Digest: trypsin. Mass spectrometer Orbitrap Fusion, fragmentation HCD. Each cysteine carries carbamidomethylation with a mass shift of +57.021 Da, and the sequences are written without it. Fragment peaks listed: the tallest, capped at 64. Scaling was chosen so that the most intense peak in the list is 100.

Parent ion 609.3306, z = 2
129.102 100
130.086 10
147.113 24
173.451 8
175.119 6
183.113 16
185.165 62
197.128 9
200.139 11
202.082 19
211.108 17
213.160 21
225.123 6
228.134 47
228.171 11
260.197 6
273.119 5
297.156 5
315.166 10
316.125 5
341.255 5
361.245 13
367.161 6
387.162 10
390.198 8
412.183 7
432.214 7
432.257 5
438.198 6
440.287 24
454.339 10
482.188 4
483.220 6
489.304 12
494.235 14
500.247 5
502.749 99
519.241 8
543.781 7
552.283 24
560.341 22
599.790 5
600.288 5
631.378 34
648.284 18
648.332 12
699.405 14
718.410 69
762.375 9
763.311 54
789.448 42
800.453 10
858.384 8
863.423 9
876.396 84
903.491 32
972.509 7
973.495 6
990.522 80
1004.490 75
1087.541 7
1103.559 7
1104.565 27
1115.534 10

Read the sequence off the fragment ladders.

The precursor at m/z 609.3306, charge 2+, has a neutral mass of 1216.647 Da.

y series, C-terminal residue first, counted from water plus a proton (19.018):
y1 147.113: +128.095 = K
y2 260.197: +113.084 = L/I
y3 361.245: +101.048 = T
y4 489.304: +128.059 = Q
y5 560.341: +71.037 = A
y6 631.378: +71.037 = A
y7 718.410: +87.032 = S
y8 789.448: +71.038 = A
y9 903.491: +114.043 = N
y10 990.522: +87.031 = S
y11 1104.565: +114.043 = N
From the last y ion up to MH+: 113.09 = L/I

The b series goes from the N-terminus, and its starting value is a proton (1.007):
b2 228.134: +227.127 = possibly A + R, or L/I + N, or Q + V (order not shown)
b3 315.166: +87.032 = S
b5 500.247: +185.081 = possibly A + N, or G + Q (order not shown)

This spectrum was matched to INSNASAAQTIK, which has a computed mass of 1216.641 Da. These steps cannot tell L from I.

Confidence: 0.99
Annotated peaks: 147.11 y1; 260.20 y2; 361.25 y3; 489.30 y4; 560.34 y5; 631.38 y6; 718.41 y7; 789.45 y8; 903.49 y9; 990.52 y10; 1104.57 y11; 228.13 b2; 315.17 b3; 500.25 b5; 129.10 y1-18; 130.09 y1-17; 972.51 y10-18; 973.50 y10-17; 1087.54 y11-17; 543.78 y11-18^2+; 211.11 b2-17; 297.16 b3-18; 412.18 b4-17; 483.22 b5-17; 200.14 a2; 273.12 internal SNA; 316.13 internal NSN; 387.16 internal NSNA